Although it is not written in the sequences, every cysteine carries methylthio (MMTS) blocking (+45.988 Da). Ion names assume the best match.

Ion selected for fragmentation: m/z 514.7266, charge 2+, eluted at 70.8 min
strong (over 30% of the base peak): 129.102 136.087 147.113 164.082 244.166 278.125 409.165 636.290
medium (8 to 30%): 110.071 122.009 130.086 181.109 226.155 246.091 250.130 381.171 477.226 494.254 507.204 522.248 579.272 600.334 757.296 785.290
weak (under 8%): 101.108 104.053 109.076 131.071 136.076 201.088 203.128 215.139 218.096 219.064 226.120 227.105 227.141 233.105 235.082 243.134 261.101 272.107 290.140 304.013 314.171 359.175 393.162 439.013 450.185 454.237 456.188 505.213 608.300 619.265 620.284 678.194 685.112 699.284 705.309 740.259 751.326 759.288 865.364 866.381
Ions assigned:
y1 +K 147.113
y2 +P 244.166
y3 +C 393.162
y4 +G 450.185
y5 +G 507.204
y6 +L 620.284
y7 +M 751.326
y8 +N 865.364
b1 +(+26.02)-H 164.082
b2 +N 278.125
b3 +M 409.165
b4 +L 522.248
b5 +G 579.272
b5^2 290.140
b6 +G 636.290
b7 +C 785.290
y1-18 129.102
y1-17 130.086
y2-18 226.155
y2-17 227.141
b2-17 261.101
b6-17 619.265
a1 136.087
a2 250.130
a3 381.171
a4 494.254
a6 608.300
a7 757.296
int(NM-28) 218.096
int(NM) 246.091
int(NML) 359.175
K immonium 101.108
M immonium 104.053
H immonium 110.071
Rank 1: (+26.02)-HNMLGGCPK [90%]
Modified residues: an acetaldehyde adduct on the N-terminus | Matched intensity: 83% | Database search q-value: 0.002 | Protein: Glutathione S-transferase class-mu 26 kDa isozyme (P08515) | Position in protein: 79-87 | Observed mass: 1027.439 Da

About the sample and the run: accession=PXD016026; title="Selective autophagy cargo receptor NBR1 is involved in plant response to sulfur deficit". Taxon: Arabidopsis thaliana. Recorded for this sample: treatment: sulfur sufficient. enzyme=trypsin. Instrument and fragmentation method: LTQ Orbitrap Velos, HCD.